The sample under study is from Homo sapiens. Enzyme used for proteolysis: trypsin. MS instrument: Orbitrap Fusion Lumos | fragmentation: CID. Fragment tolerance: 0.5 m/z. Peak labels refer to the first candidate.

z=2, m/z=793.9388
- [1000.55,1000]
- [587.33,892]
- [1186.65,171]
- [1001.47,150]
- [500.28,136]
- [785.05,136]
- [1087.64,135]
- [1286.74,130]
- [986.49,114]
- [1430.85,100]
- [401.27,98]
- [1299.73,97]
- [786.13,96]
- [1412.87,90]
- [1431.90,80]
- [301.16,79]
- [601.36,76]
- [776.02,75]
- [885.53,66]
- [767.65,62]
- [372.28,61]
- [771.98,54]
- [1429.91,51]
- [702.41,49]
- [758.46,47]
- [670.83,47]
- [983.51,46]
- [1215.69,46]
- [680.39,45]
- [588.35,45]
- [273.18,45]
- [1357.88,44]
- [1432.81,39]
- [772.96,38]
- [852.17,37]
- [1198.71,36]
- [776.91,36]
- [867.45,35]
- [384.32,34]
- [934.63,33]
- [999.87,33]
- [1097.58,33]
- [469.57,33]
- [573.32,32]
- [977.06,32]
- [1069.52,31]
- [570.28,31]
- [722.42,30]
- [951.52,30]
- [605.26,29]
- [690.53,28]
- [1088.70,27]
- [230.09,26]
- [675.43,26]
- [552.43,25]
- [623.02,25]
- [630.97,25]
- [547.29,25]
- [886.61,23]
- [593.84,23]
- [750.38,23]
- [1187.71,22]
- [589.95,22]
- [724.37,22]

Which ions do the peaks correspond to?
273.18,a1
301.16,b1
372.28,b2
384.32,y3-17
401.27,y3
500.28,b3
570.28,y5-17
573.32,a4
587.33,y5
588.35,y5 13C
601.36,b4
702.41,y6
758.46,a6
785.05,precursor-18^2+
867.45,b7-18
885.53,b7
886.61,b7 13C
983.51,b8-17
986.49,y9
1000.55,b8
1001.47,b8 13C
1069.52,y10-18
1087.64,y10
1088.70,y10 13C
1186.65,b10
1187.71,b10 13C
1198.71,y11-17
1215.69,y11
1286.74,y12
1299.73,b11
1412.87,b12

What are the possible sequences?
[TMT6plex]-AAQTGQVDGELIR, very high, 99%

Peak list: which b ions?
b1, b2, b3, b4, b7, b8, b10, b11 and b12.

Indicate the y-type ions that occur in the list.
y3, y5, y6, y9, y10, y11 and y12.

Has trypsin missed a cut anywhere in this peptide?
No.